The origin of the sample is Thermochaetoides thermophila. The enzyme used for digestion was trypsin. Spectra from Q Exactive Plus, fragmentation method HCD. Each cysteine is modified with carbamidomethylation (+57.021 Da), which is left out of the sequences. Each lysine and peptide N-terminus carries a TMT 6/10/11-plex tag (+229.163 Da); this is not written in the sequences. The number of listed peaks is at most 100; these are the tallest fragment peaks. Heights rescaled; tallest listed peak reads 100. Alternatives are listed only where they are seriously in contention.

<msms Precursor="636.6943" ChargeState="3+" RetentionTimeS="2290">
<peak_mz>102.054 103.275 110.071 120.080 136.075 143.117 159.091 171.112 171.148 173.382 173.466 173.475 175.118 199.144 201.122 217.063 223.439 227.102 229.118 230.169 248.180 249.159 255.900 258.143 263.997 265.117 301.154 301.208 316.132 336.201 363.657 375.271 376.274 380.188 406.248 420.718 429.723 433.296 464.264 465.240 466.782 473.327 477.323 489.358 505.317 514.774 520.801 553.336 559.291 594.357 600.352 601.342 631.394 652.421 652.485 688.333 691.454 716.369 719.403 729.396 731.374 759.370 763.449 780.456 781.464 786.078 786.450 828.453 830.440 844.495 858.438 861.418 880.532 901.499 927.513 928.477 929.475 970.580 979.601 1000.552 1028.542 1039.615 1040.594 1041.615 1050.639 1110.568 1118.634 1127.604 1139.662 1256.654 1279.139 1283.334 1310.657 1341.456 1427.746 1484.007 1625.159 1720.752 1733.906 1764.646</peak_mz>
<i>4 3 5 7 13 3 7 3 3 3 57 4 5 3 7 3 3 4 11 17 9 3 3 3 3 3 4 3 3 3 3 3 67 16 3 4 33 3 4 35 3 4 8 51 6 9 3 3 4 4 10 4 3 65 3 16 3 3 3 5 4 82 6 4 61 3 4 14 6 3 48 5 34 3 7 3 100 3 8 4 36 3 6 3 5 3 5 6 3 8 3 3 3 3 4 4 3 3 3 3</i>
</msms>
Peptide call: AEEEAVAVVEYIK
Probability: 99%
Monoisotopic mass: 1907.0657 Da
Precursor mass error: -2.4 ppm
From protein: Dihydrolipoamide dehydrogenase (CTHT_0048590, G0SB20)
Position in protein: 362-374
Neutral mass: 1907.061 Da
Order taken from the database: none
What each peak is:
m/z 376.274: y1+
m/z 489.358: y2+
m/z 652.421: y3+
m/z 781.464: y4+
m/z 880.532: y5+
m/z 979.601: y6+
m/z 1050.639: y7+
m/z 301.208: b1+
m/z 559.291: b3+
m/z 688.333: b4+
m/z 759.370: b5+
m/z 858.438: b6+
m/z 929.475: b7+
m/z 1028.542: b8+
m/z 1127.604: b9+
m/z 1256.654: b10+
m/z 763.449: y4-H2O+
m/z 731.374: a5+
m/z 830.440: a6+
m/z 1000.552: a8+
m/z 143.117: internal AV-CO
m/z 171.112: internal AV
m/z 171.148: internal VV-CO
m/z 199.144: internal VV
m/z 201.122: internal VE-CO
m/z 229.118: internal VE
m/z 102.054: imm(E)
m/z 136.075: imm(Y)
m/z 230.169: cleaved tag